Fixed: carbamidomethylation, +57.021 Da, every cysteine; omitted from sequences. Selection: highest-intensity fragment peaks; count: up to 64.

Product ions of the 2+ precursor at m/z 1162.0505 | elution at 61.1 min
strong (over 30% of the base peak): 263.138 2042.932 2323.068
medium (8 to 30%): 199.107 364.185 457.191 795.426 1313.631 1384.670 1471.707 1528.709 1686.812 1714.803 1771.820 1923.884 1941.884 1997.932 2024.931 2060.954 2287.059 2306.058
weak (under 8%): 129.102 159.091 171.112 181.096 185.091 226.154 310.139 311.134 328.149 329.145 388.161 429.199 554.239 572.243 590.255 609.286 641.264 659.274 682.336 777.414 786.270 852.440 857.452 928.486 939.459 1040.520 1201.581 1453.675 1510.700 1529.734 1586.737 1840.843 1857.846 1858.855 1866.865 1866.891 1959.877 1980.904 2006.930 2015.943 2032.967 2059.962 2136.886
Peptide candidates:
#1 PTEEPKLGSTCLASGWGSTTPF (very high)
Modified residues: only the fixed ones | Formula: C102H155N25O35S | Matched intensity: 76% | Bonds covered: 17 of 21 | Precursor neutral mass: 2322.086 Da | Stretches of unproven order: P1-T2, S9-T10, C11-L12, P21-F22
Assignments: y2+ at 263.138, prec+ at 2323.068, b20-H2O+ at 2042.932, b20+ at 2060.954, b4+ at 457.191, b13+ at 1384.670, b16+ at 1714.803, y3+ at 364.185, b19-H2O+ at 1941.884, b17+ at 1771.820, b12+ at 1313.631, a16+ at 1686.812, b14+ at 1471.707, b15+ at 1528.709, b7+ at 795.426, b2+ at 199.107, Imm-W at 159.091, b18+ at 1858.855, b19+ at 1959.877, b18-H2O+ at 1840.843, b3+ at 328.149, int PK at 226.154, b15-H2O+ at 1510.700, b3-H2O+ at 310.139, b6+ at 682.336, a2+ at 171.112, b5+ at 554.239, b10+ at 1040.520, b8+ at 852.440, y18+ at 1866.891, int SGWG at 388.161, b2-H2O+ at 181.096, y6+ at 609.286, b14-H2O+ at 1453.675, b7-H2O+ at 777.414

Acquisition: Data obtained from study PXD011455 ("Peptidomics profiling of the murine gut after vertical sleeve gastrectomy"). The sample was obtained from Mus musculus. Sample conditions: extract: 80% acetonitrile supernatant, HLB solid phase extraction, reduced and alkylated peptides. No protease step here; the peptides were measured undigested. The instrument in this experiment was Q Exactive.